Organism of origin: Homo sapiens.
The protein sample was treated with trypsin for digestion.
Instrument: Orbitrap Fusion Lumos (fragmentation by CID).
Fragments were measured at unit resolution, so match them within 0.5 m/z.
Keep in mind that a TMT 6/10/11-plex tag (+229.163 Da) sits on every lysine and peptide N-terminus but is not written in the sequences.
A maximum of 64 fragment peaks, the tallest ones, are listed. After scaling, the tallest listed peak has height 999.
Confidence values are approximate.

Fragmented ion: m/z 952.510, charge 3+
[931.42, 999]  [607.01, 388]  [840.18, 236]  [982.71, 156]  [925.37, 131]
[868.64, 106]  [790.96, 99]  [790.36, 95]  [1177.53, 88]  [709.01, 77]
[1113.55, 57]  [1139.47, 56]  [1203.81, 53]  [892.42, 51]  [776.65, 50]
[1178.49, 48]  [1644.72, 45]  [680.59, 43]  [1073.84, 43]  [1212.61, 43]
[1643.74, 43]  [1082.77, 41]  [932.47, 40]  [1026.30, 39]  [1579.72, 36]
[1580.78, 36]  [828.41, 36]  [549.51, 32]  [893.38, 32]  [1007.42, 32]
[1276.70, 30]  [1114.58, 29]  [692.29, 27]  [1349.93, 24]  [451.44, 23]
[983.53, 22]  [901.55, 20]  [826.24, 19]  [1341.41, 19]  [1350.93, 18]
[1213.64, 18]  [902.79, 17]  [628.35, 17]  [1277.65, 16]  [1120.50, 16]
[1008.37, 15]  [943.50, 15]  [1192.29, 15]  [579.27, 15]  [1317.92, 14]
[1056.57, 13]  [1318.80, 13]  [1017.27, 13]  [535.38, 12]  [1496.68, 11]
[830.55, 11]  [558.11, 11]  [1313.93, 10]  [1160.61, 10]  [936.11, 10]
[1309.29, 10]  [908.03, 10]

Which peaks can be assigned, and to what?
692.29 y5, 892.42 y7, 1007.42 y8, 1177.53 y10, 1276.70 y11, 1496.68 y13, 1643.74 y14, 451.44 b4++, 549.51 b6++, 1212.61 b7, 607.01 b7++, 709.01 b9++, 1579.72 b10, 790.36 b10++, 840.18 b11++, 868.64 b12++, 925.37 b13++, 982.71 b14++, 1082.77 b16++, 1203.81 b18++, 893.38 y7 isotope, 1008.37 y8 isotope, 1178.49 y10 isotope, 1213.64 b7 isotope, 1277.65 y11 isotope, 1580.78 b10 isotope, 1644.72 y14 isotope

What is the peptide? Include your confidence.
NEKAPVDFGYVGIDSILEQM(ox)R
Estimated confidence: 99%

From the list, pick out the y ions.
y5, y7, y8, y10, y11, y13 and y14.